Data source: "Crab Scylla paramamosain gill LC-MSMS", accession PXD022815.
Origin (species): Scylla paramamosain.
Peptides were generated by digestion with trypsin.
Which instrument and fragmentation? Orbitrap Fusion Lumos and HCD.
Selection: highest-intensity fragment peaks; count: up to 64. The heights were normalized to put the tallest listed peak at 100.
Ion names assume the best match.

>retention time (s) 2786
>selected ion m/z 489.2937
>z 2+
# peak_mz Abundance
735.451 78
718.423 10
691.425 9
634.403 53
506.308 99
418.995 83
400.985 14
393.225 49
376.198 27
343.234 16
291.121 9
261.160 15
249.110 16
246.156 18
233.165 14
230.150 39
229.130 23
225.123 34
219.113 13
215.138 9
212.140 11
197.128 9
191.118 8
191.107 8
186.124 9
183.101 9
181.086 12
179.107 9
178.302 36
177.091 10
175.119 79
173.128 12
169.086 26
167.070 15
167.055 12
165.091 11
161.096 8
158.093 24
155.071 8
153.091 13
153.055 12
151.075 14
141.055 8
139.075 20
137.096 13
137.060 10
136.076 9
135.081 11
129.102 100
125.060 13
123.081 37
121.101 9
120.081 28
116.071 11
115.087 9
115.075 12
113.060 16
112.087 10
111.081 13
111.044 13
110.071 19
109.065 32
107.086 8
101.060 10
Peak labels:
175.119	y1
246.156	y2
393.225	y3
506.308	y4
634.403	y5
735.451	y6
158.093	y1-NH3
229.130	y2-NH3
376.198	y3-NH3
718.423	y6-NH3
225.123	b2-H2O
215.138	a2
343.234	internal ITK
112.087	imm R-NH3
120.081	imm F
Best hit: (ac)-SITKIFAR
Confidence in the match: 0.99
Close rivals: nothing close
PTMs: acetylation on the N-terminus
Formula: C45H76N12O12
Monoisotopic mass: 976.5706 Da
Precursor mass error: +2.3 ppm
Explained intensity: 40%
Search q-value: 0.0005
Protein: Enolase (O3P69_015261, A0AAW0T5Y7)
Location: 2-9
Residues whose order the peaks leave open: S1-I2